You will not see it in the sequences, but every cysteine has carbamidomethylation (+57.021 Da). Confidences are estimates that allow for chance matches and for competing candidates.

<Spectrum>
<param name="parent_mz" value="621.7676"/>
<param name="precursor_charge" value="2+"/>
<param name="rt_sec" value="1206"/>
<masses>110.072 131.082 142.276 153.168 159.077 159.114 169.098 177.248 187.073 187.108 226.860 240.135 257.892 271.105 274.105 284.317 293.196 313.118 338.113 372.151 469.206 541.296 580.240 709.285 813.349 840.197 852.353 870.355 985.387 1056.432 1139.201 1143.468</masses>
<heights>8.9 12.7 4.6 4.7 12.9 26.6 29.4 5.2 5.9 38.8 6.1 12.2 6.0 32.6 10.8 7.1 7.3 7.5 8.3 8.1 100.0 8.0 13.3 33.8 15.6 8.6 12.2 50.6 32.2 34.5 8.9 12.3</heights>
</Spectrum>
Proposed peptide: VSADGSQEPTHD - 0.99
Formula: C49H75N15O23
Calculated monoisotopic mass: 1241.5160 Da
Error: +3.7 ppm
Explained intensity: 86%
Source protein: Armadillo repeat-containing protein 6 (ARMC6, Q6NXE6)
Taxon: Homo sapiens
Order not shown by the fragments: S6-E8, H11-D12
Fragment assignments: 110.072 H immonium, 131.082 SA-28 internal, 159.077 SA internal, 159.114 a2, 169.098 b2-18, 187.073 AD internal, 187.108 b2, 240.135 b3-18, 271.105 y2, 274.105 SAD internal, 372.151 y3, 469.206 y4, 580.240 y5-18, 709.285 y6-17, 813.349 y7, 852.353 y8-18, 870.355 y8, 985.387 y9, 1056.432 y10, 1143.468 y11

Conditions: Sampled organism(s): Homo sapiens. How were the ions fragmented? By HCD.